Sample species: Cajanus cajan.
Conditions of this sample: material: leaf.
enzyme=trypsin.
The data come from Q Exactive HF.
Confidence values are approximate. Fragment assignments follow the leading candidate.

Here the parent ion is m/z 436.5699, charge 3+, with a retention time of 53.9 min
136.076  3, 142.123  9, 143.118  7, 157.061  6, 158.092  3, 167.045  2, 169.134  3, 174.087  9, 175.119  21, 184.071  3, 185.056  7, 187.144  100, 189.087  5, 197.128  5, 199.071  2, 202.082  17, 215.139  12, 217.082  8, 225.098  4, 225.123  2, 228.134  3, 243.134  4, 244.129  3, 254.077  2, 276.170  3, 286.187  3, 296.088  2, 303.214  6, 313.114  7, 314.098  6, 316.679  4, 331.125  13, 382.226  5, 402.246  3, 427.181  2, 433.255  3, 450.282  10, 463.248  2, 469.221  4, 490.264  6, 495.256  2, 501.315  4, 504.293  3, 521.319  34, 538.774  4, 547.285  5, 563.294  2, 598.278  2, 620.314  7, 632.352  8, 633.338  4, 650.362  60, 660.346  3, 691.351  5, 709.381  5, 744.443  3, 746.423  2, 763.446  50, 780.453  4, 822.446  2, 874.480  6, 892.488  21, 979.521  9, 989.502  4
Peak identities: {"175.119": "y1", "303.214": "y2", "450.282": "y3", "521.319": "y4", "650.362": "y5", "763.446": "y6", "382.226": "y6²⁺", "892.488": "y7", "979.521": "y8", "490.264": "y8²⁺", "547.285": "y9²⁺", "215.139": "b2", "158.092": "y1-NH3", "286.187": "y2-NH3", "433.255": "y3-NH3", "504.293": "y4-NH3", "632.352": "y5-H2O", "633.338": "y5-NH3", "316.679": "y5-H2O²⁺", "746.423": "y6-NH3", "874.480": "y7-H2O", "538.774": "y9-NH3²⁺", "197.128": "b2-H2O", "187.144": "a2", "174.087": "int(NS-CO)", "184.071": "int(NS-H2O)", "189.087": "int(SE-CO)", "199.071": "int(SE-H2O)", "202.082": "int(NS)", "217.082": "int(SE)", "225.123": "int(EI-H2O)", "228.134": "int(IN)", "243.134": "int(EI)", "276.170": "int(FK)", "313.114": "int(NSE-H2O)", "331.125": "int(NSE)"}
Match: TINSEIEAFKR - 99%
Molecular formula: C57H94N16O19 | Precursor mass error: -0.2 ppm | Explained intensity: 81% | Cleavages seen: 9 of 10 | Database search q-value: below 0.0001